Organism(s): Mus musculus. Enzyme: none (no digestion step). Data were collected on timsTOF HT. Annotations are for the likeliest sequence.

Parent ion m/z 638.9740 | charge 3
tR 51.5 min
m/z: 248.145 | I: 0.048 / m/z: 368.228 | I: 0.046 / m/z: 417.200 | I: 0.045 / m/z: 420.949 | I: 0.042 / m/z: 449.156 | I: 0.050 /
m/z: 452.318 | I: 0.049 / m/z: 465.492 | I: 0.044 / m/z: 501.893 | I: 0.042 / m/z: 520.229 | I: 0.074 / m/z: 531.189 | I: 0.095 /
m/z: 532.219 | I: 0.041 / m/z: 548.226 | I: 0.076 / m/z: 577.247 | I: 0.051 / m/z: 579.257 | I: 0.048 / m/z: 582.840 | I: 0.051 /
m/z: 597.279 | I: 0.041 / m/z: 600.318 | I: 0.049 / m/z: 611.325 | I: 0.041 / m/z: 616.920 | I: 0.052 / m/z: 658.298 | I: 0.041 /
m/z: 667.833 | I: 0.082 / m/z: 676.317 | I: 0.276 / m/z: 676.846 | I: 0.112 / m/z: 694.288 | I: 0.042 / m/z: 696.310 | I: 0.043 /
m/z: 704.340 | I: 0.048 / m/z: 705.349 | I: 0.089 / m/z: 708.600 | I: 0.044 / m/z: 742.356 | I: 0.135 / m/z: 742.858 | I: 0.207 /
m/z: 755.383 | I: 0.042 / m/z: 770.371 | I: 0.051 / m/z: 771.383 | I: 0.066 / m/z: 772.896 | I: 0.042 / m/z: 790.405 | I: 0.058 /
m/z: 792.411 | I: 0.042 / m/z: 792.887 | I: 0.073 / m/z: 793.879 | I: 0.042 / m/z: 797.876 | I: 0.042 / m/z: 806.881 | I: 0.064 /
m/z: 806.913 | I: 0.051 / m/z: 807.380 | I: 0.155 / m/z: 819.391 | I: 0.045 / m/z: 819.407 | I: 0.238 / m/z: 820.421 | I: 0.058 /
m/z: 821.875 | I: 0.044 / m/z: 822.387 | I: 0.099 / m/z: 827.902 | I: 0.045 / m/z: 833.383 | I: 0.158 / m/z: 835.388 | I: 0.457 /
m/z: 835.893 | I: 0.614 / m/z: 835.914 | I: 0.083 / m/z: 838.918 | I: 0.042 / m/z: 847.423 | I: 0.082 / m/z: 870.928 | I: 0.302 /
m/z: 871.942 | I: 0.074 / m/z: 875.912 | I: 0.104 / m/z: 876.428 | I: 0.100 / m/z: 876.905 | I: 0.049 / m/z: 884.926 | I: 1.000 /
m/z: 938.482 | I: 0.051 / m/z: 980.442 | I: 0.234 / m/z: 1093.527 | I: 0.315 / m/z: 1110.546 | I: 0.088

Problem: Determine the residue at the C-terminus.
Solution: Q (glutamine).

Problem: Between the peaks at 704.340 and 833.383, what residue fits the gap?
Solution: That is a gap of 129.043, so it matches glutamate (E) (residue mass 129.043).

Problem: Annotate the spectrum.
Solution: b7++ = 417.200 | int MMEG = 449.156 | int KMME = 520.229 | y10-H2O++ = 597.279 | b10++ = 611.325 | b11-H2O++ = 667.833 | b11++ = 676.846 | y6 = 694.288 | b6 = 704.340 | b12++ = 742.356 | b12++ M+1 = 742.858 | b13-H2O++ = 797.876 | b13++ = 806.881 | y7 = 822.387 | b7 = 833.383 | b14++ = 835.388 | b14++ M+1 = 835.893 | b15-H2O++ = 875.912 | b15++ = 884.926 | b8 = 980.442 | b9 = 1093.527

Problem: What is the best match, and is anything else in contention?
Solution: GRIDFDEFLKMMEGVQ
Confidence in the match: very strong

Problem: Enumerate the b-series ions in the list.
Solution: b6, b7, b8, b9, b10, b11, b12, b13, b14 and b15.

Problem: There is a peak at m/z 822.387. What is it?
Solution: m/z: 822.387 | Ion: y7 | Description: the last 7 residues (KMMEGVQ), charge 1+

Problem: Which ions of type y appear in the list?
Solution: y6 and y7.

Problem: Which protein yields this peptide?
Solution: Troponin C, skeletal muscle (Tnnc2, P20801), residues 145 to 160.